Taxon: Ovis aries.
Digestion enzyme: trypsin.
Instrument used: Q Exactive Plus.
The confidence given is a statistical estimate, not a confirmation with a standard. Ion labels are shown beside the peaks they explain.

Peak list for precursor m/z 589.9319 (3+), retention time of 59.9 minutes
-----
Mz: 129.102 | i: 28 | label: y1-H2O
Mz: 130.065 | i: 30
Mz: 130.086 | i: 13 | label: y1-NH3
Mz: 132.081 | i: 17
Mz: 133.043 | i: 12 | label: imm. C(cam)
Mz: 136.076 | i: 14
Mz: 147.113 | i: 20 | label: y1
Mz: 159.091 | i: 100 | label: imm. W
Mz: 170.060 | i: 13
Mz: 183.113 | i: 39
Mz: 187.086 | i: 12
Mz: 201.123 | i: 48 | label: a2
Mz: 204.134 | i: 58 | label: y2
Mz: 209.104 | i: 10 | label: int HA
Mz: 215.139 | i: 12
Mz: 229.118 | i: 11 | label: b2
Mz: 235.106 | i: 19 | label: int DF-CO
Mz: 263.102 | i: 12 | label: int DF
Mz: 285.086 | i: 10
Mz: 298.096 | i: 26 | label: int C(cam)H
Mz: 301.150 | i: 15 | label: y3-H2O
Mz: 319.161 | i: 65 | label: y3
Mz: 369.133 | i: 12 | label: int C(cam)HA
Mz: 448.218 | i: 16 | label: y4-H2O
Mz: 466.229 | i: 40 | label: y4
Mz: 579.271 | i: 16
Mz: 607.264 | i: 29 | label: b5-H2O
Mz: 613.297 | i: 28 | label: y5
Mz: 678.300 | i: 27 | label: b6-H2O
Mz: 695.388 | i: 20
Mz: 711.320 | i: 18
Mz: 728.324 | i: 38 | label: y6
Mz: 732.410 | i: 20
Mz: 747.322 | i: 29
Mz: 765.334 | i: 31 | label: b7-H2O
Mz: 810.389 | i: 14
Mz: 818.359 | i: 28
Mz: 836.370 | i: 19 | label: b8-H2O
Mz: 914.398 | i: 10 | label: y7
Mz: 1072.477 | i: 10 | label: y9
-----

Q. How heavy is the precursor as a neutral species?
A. The value is 1766.774 Da, the product of (m/z − 1.00728) and 3.

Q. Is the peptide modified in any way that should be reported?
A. Yes, this peptide carries carbamidomethylation on C4 and deamidation on N13.

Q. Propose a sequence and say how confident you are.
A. EVVC(cam)HASAWDFFN(deam)GK 99%

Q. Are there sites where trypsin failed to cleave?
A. No missed sites.

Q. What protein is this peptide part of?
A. Angiotensin-converting enzyme (JEQ12_002624, A0A835ZYJ7), residues 969 to 983; it is shared, with other genes numbering 1.